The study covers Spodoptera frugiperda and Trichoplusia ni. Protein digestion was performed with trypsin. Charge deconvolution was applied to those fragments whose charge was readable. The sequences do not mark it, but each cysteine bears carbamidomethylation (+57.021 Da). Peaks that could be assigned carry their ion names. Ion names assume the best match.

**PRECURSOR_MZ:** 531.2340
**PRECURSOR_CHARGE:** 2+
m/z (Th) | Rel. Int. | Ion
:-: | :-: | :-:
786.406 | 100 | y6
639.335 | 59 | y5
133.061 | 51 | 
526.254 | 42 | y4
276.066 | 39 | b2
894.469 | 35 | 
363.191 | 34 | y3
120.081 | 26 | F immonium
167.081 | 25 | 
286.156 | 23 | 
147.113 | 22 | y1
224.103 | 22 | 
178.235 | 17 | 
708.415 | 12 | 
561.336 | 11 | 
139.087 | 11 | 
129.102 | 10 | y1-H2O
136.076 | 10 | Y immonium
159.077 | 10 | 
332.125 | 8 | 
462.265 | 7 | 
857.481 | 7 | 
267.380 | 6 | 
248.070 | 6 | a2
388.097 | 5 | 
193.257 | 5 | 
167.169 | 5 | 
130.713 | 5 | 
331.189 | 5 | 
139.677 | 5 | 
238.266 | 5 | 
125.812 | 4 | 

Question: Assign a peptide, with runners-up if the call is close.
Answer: DCFLYSEK (confidence 0.99)

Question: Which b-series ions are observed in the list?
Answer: b2.

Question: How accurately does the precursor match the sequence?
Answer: With a calculated m/z of 531.2341, the error comes to -0.1 ppm.

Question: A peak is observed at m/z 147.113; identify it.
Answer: The peak at m/z 147.113 is the ion y1, which here means the last residue (K), charge 1+.

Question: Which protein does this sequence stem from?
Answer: Protein kinase C-binding protein 1 isoform X1 (LOC118262204, A0A9R0EWL2, Spodoptera frugiperda), residues 698 to 705 (not unique: other genes encoding it, 2).